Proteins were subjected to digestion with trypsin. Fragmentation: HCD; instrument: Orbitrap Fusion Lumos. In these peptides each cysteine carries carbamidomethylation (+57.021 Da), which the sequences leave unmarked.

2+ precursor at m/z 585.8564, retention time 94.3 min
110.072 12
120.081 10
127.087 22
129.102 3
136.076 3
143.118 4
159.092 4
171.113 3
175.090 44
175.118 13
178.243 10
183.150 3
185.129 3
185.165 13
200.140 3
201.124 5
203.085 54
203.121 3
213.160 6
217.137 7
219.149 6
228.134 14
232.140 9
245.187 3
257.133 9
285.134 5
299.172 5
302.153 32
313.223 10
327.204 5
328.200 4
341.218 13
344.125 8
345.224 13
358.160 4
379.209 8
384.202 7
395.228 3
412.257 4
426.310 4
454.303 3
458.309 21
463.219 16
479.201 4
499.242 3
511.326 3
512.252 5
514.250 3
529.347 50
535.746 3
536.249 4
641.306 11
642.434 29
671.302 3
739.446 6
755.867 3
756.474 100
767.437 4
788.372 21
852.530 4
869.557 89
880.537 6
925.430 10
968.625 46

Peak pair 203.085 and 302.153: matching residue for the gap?
That is a gap of 99.068, so it matches valine (V) (residue mass 99.068).

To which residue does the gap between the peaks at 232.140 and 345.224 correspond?
The spacing comes out at 113.084. That corresponds to leucine or isoleucine (L/I), residue mass 113.084.

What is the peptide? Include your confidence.
AMVINLAILGR
Est. probability: 99%

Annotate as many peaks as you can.
y7+ at 756.474 | y8+ at 869.557 | b2+ at 203.085 | y5+ at 529.347 | y9+ at 968.625 | a2+ at 175.090 | b3+ at 302.153 | y6+ at 642.434 | y4+ at 458.309 | internal IN at 228.134 | internal VI-CO at 185.165 | y1+ at 175.118 | y3+ at 345.224 | internal INL at 341.218 | y2+ at 232.140 | y7-NH3+ at 739.446 | internal VI at 213.160 | internal VIN at 327.204 | internal NLA at 299.172 | b5-NH3+ at 512.252 | internal INLA at 412.257 | internal LG-CO at 143.118 | y3-NH3+ at 328.200 | y8-NH3+ at 852.530 | internal LG at 171.113 | internal LA at 185.129 | internal IN-CO at 200.140

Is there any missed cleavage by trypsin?
No.

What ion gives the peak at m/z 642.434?
Assignment for m/z 642.434: y6+, i.e. the last 6 residues (LAILGR), charge 1+.